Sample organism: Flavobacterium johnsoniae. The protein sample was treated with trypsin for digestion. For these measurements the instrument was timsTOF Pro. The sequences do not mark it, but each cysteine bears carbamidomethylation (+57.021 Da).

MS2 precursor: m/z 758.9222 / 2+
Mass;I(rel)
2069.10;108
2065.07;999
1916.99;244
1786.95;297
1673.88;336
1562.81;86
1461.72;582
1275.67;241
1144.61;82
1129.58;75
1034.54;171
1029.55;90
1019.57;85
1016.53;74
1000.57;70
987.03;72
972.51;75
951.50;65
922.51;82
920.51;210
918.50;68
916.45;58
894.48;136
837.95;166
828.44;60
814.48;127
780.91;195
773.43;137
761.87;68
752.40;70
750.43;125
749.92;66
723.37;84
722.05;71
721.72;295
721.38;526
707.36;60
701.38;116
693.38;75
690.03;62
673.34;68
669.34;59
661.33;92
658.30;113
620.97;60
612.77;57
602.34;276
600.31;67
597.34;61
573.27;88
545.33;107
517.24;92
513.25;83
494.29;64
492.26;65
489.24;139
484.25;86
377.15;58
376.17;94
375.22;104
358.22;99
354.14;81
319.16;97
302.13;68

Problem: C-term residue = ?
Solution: It is lysine (K).

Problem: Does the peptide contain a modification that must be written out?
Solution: Modifications to report: none.

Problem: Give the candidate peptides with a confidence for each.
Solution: IQNQLFDLGIIDK
How sure: almost certain

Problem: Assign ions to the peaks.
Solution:
y3: 375.22
b4: 484.25
y5: 545.33
b5: 597.34
y12-18^2: 693.38
precursor-18^2: 749.92
y7: 773.43
y8: 920.51
b8: 972.51
b9: 1029.55
y10-17: 1144.61
y11: 1275.67

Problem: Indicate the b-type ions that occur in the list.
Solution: b4, b5, b8 and b9.

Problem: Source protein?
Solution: ABC-type nitrate/sulfonate/bicarbonate transport system, substrate-binding protein (SAMN05444388_110151, A0A1M6TME9), residues 260 to 272; the same sequence is also encoded elsewhere (other genes: 1).

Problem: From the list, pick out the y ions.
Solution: y3, y5, y7, y8 and y11.